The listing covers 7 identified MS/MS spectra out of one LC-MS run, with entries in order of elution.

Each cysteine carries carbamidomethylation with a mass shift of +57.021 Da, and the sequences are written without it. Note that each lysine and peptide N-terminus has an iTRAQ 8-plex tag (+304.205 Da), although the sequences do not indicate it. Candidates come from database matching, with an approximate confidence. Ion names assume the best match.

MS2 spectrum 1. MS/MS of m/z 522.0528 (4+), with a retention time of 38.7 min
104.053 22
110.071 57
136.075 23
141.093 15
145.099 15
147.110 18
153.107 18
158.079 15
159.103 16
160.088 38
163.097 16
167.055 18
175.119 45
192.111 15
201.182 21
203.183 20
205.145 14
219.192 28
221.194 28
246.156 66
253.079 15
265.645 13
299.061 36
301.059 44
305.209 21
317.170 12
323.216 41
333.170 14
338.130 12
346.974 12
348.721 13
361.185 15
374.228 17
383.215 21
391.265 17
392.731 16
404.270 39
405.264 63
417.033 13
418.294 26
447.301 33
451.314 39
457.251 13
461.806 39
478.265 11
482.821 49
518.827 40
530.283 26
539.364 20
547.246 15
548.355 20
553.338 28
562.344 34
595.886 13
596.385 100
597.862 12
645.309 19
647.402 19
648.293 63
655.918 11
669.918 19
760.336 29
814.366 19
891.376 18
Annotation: 175.119 [y1+] | 246.156 [y2+] | 361.185 [y3+] | 547.246 [y5+] | 648.293 [y6+] | 447.301 [b3++] | 482.821 [b4++] | 539.364 [b5++] | 596.385 [b6++] | 669.918 [b7++]
Candidate: KGVAINFVTADDAR (confident, 99%)

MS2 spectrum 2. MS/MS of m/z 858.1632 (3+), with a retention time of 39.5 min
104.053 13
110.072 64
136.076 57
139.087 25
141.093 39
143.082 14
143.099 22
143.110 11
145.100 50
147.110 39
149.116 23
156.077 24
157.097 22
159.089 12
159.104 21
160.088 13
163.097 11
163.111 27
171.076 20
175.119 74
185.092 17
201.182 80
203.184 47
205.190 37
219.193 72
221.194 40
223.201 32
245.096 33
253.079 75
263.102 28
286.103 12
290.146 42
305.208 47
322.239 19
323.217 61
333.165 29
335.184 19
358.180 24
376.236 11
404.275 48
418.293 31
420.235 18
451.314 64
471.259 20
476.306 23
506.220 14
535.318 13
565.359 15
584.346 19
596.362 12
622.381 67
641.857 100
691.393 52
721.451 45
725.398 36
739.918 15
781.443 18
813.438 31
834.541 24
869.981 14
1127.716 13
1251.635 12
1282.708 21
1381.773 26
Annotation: 451.314 [y1+] | 565.359 [y2+] | 622.381 [y3+] | 721.451 [y4+] | 834.541 [y5+] | 596.362 [y8++] | 404.275 [b1+] | 476.306 [b3++] | 584.346 [b5++] | 1282.708 [b6+] | 641.857 [b6++] | 1381.773 [b7+] | 691.393 [b7++] | 739.918 [b8++] | 813.438 [b9++] | 869.981 [b10++] | 358.180 [int PM[Oxidation]I] | 104.053 [immonium M]
Candidate: VKDTDDVPM[Oxidation]ILVGNK (confident, 99%)

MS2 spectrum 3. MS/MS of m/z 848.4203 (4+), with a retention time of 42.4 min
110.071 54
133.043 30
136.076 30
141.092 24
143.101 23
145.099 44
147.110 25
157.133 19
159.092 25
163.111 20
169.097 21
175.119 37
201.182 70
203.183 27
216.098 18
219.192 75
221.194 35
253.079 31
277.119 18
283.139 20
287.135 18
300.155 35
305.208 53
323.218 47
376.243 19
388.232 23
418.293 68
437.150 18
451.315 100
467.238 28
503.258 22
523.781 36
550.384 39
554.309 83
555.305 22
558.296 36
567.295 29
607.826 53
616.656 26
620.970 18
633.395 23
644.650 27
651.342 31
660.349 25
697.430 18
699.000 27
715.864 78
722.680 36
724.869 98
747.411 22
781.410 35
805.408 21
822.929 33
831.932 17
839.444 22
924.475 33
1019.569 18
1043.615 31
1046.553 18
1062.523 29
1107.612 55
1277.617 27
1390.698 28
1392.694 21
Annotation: 451.315 [y1+] | 550.384 [y2+] | 1107.612 [y7+] | 554.309 [y7++] | 376.243 [b1+] | 805.408 [b4+] | 467.238 [b5++] | 1046.553 [b6+] | 523.781 [b6++] | 567.295 [b7++] | 660.349 [b9++] | 724.869 [b10++] | 781.410 [b11++] | 831.932 [b12++] | 924.475 [b14++] | 1043.615 [y7-CH4SO+] | 558.296 [b7-H2O++] | 607.826 [b8-H2O++] | 651.342 [b9-H2O++] | 715.864 [b10-H2O++] | 822.929 [b12-H2O++] | 169.097 [int PA] | 216.098 [int TN] | 277.119 [int FE] | 283.139 [int PAN] | 287.135 [int TNA] | 437.150 [int CFE] | 110.071 [immonium H] | 133.043 [immonium C(cam)] | 136.076 [immonium Y]
Candidate: AYHEQLSVSEITNACFEPANQM[Oxidation]VK (fairly confident, 90%)

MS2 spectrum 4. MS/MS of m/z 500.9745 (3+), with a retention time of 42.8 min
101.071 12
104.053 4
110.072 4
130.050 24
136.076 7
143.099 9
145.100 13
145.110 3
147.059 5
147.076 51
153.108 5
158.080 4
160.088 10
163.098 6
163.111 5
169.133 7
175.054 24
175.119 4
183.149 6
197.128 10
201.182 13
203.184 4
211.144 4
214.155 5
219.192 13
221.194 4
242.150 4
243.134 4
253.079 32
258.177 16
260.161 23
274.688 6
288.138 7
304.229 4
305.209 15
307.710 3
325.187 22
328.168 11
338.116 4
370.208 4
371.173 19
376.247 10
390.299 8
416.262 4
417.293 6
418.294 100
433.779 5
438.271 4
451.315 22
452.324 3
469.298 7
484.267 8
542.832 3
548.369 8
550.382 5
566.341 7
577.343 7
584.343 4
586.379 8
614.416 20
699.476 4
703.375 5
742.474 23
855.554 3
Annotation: 175.119 [y1+] | 416.262 [y4+] | 703.375 [y7+] | 376.247 [b1+] | 586.379 [b3+] | 699.476 [b4+]
Candidate: APILVATDVAAR (fairly confident, 90%)

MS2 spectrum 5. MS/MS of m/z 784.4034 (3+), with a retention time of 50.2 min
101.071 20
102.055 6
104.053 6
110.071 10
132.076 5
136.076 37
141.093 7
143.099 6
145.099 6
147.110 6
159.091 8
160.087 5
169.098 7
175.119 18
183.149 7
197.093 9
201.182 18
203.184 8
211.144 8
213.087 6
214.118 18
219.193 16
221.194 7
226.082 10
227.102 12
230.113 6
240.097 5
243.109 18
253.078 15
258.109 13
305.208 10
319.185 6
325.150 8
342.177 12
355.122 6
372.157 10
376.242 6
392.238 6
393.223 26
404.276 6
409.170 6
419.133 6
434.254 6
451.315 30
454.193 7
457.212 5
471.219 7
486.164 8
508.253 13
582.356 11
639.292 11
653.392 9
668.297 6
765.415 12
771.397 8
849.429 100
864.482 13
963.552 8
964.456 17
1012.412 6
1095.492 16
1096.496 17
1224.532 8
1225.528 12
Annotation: 451.315 [y1+] | 582.356 [y2+] | 653.392 [y3+] | 434.254 [b1+] | 765.415 [b4+] | 864.482 [b5+] | 963.552 [b6+] | 102.055 [immonium E] | 104.053 [immonium M]
Candidate: EMTVVVADTGDFEAMK (fairly confident, 90%)

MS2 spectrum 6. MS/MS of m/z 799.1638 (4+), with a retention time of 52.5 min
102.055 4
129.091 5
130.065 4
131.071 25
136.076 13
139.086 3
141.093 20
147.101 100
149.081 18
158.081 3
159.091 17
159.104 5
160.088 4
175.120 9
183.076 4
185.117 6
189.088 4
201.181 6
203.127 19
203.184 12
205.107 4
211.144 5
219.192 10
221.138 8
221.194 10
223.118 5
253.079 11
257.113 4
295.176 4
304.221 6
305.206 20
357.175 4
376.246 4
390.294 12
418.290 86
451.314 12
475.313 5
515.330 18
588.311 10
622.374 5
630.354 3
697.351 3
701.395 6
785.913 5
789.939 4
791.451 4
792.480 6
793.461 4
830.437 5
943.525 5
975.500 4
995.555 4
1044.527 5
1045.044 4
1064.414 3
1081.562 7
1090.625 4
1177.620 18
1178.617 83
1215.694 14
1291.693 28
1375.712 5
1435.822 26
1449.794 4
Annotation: 175.120 [y1+] | 588.311 [y6+] | 701.395 [y7+] | 830.437 [y8+] | 943.525 [y9+] | 1177.620 [y11+] | 376.246 [b1+] | 785.913 [b8++] | 1044.527 [b13++] | 102.055 [immonium E] | 136.076 [immonium Y]
Candidate: ALDEEM[Oxidation]KEAFNNAYLELGGLGER (fairly confident, 90%)

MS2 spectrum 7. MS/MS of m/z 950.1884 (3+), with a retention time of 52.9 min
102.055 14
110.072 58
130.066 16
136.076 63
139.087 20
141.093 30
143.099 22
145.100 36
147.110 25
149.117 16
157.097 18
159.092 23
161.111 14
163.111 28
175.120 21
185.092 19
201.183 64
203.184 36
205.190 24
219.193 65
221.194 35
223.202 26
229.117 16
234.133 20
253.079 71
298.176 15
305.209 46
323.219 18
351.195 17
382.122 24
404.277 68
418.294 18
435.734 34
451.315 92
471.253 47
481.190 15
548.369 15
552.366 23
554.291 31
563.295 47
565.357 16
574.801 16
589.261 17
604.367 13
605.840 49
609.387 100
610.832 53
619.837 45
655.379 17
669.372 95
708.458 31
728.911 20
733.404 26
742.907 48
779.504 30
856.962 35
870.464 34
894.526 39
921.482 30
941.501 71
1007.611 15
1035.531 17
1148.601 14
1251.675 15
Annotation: 451.315 [y1+] | 552.366 [y2+] | 609.387 [y3+] | 708.458 [y4+] | 894.526 [y6+] | 1007.611 [y7+] | 1251.675 [y9+] | 404.277 [b1+] | 604.367 [b3+] | 733.404 [b4+] | 870.464 [b5+] | 435.734 [b5++] | 941.501 [b6+] | 471.253 [b6++] | 563.295 [b8++] | 619.837 [b9++] | 669.372 [b10++] | 742.907 [b11++] | 856.962 [b13++] | 921.482 [b14++] | 1035.531 [b16++] | 554.291 [b8-H2O++] | 610.832 [b9-H2O++] | 157.097 [int VG] | 185.092 [int PS] | 229.117 [int ID] | 298.176 [int PSI] | 102.055 [immonium E] | 110.072 [immonium H]
Candidate: VAEEHAPSIVFIDEIDAVGTK (confident, 99%)

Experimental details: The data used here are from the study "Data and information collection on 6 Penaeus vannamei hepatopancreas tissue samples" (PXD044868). Sample source (organism): Penaeus vannamei. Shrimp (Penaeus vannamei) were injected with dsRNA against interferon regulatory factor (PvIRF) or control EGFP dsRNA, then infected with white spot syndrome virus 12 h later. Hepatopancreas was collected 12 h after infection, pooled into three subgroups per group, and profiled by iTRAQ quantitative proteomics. Experimental condition: material: hepatopancreas; treatment: white spot syndrome virus infection; time: 12 h post infection. Cleavage enzyme: trypsin. The mass spectrometer used for acquisition was Q Exactive HF.